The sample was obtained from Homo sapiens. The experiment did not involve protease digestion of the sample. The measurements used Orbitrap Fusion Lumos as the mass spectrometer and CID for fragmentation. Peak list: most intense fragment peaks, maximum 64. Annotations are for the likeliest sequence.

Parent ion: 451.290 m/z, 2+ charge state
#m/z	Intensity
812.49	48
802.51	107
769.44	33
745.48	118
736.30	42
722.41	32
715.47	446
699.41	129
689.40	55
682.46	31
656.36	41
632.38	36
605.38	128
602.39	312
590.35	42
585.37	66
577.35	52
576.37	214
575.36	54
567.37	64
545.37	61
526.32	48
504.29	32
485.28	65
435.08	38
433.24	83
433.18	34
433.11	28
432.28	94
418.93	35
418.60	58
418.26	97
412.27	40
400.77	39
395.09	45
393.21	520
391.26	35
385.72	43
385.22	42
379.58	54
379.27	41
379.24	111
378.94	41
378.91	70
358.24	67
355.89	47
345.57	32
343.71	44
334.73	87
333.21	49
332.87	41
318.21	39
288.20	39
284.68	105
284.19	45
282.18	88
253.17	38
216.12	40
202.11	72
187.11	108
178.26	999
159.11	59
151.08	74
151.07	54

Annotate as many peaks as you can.
y(3)	333.21
y(4)	432.28
y(5)	545.37
y(6)	602.39
y(7)	715.47
y(7)++	358.24
y(8)	802.51
b(2)	187.11
b(3)-H2O	282.18
a(2)	159.11

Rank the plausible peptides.
VSLGLVVSK (confident)

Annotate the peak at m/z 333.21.
Peak at m/z 333.21, assigned y(3): the last 3 residues (VSK), charge 1+.